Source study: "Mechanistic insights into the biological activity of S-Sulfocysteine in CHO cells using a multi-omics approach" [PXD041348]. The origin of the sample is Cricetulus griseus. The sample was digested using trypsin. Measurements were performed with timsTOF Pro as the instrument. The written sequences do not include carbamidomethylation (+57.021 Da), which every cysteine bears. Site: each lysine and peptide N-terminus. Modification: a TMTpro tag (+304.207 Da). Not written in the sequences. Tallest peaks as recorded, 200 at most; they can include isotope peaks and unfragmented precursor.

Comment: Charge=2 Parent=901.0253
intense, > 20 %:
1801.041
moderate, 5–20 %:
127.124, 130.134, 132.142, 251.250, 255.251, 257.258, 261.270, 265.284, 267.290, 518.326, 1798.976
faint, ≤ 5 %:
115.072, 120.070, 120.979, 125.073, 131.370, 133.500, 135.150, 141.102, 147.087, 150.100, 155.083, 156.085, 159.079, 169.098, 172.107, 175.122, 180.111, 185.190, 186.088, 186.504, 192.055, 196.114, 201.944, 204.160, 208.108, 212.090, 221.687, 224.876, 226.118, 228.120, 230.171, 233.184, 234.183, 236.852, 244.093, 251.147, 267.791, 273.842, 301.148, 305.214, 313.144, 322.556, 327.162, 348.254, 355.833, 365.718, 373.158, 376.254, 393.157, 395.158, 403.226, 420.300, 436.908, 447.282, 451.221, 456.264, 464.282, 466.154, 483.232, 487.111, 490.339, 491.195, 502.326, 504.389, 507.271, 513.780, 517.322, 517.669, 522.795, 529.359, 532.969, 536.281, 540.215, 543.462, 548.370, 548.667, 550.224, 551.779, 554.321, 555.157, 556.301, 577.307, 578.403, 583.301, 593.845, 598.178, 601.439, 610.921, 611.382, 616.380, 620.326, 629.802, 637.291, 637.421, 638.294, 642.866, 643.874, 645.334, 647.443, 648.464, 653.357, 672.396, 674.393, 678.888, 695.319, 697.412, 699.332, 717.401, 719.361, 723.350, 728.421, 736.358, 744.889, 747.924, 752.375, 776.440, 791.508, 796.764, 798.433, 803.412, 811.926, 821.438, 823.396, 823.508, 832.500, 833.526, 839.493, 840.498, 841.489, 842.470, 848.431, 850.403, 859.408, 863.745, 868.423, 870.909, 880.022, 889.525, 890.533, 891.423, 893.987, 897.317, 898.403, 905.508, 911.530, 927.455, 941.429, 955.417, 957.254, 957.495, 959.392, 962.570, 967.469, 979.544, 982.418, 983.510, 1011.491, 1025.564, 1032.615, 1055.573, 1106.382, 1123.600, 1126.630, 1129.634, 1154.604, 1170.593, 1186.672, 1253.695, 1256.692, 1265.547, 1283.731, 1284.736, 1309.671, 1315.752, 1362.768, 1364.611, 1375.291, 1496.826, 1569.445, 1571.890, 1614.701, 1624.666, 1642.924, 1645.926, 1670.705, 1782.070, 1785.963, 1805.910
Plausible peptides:
- AAAPGPAAGGEVPK	60%
Labelled peaks:
1801.041 → prec+
132.142 → tag reporter
130.134 → tag reporter
127.124 → tag reporter
518.326 → b(3)+
548.370 → y(2)+
1283.731 → y(11)+
890.533 → y(6)+
1186.672 → y(10)+
447.282 → b(2)+
840.498 → b(7)+
490.339 → a(3)+
672.396 → b(5)+
376.254 → b(1)+
1253.695 → b(12)+
1129.634 → y(9)+
1154.604 → b(11)+
647.443 → y(3)+
911.530 → b(8)+
348.254 → a(1)+
1284.736 → y(11)+ isotope
593.845 → y(10)++
305.214 → cleaved tag
135.150 → tag reporter
1025.564 → b(10)+
1032.615 → y(8)+